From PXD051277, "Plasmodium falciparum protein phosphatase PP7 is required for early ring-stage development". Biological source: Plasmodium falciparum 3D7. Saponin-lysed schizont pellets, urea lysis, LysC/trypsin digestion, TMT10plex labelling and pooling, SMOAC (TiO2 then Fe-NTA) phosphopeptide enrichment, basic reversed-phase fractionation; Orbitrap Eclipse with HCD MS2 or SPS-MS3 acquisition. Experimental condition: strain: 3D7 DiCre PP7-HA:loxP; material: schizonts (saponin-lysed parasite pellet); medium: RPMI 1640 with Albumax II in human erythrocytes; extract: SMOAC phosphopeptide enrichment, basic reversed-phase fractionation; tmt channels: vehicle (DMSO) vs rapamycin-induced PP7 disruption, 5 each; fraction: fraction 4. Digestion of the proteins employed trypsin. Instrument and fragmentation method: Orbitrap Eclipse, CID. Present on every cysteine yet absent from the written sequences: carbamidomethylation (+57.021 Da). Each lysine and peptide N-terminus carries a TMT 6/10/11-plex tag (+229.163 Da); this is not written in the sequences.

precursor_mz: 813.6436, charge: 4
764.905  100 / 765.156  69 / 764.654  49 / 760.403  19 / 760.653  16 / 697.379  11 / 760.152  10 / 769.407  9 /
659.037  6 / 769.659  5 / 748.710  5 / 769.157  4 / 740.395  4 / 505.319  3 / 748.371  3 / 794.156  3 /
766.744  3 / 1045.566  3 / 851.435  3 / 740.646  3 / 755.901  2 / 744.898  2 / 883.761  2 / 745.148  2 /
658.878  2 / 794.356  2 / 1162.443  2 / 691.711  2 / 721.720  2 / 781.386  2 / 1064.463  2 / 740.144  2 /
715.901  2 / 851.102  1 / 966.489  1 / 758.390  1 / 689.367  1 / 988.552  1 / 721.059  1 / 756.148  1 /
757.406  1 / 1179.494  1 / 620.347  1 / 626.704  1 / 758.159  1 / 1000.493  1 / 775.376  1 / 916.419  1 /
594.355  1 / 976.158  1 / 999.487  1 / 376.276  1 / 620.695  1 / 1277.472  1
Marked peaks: y1 = 376.276, y2 = 505.319, y3 = 620.347, y7 = 1162.443, y8 = 1277.472, b6²⁺ = 594.355, b7²⁺ = 658.878, b10³⁺ = 620.695, b11³⁺ = 659.037, b12²⁺ = 1045.566, b12³⁺ = 697.379, b13³⁺ = 721.059, b14³⁺ = 766.744, b17³⁺ = 916.419, y4-H3PO4 = 689.367, y7-H3PO4 = 1064.463, y8-H3PO4 = 1179.494
Candidates, best first:
1) TQELKEEGKEDDAHS(+79.97)S(+79.97)DEK (90%)
Modified residues: phosphorylation on S15 and phosphorylation on S16
Mass error: -0.1 ppm
Bonds covered: 10 of 18
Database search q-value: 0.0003
Source protein: Protein transport protein SEC7, putative (PF3D7_1442900, Q8IL42)
Neutral mass: 3250.545 Da
Stretches of unproven order: T1-E6, G8-E10